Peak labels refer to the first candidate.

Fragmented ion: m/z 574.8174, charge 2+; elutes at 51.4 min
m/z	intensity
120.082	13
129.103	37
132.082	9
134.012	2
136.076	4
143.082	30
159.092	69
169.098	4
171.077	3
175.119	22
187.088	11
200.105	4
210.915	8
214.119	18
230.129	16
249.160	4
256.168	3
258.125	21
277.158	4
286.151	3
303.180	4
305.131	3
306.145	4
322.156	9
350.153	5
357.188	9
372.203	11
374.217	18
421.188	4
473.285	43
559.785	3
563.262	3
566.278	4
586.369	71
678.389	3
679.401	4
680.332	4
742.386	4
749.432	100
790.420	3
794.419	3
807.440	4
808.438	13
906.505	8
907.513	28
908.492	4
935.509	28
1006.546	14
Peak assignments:
136.076  immonium Y
143.082  b2
159.092  immonium W
175.119  y1
200.105  int(AQ)
214.119  b3
230.129  int(AW-CO)
249.160  int(YI-CO)
258.125  int(AW)
277.158  int(YI)
286.151  y2-NH3
303.180  y2
322.156  int(WY-CO)
350.153  int(WY)
357.188  y3-NH3
374.217  y3
421.188  int(AWY)
473.285  y4
563.262  b5
586.369  y5
749.432  y6
935.509  y7
1006.546  y8
Best hit: AAAWYIVAQR - 99%
PTMs: none
Calculated mass: 1147.6138 Da
Mass error: +5.6 ppm
Share of listed intensity explained: 72%
Cleavages seen: 8 of 9
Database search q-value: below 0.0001
Source protein: Sel1 repeat family protein (BruAb1_1693, Q57BH2)
Location: 320-329
Protein's organism: Brucella abortus
Observed mass: 1147.620 Da

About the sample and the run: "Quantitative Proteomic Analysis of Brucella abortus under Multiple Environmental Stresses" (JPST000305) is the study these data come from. Source species: Brucella abortus. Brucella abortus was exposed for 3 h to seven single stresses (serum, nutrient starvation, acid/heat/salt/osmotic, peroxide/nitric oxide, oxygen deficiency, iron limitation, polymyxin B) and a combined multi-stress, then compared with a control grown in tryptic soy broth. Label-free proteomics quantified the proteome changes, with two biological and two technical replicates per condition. Recorded for this sample: strain: 104-M; material: cells. The peptides come from proteins digested with trypsin. Mass spectrometer: Q Exactive.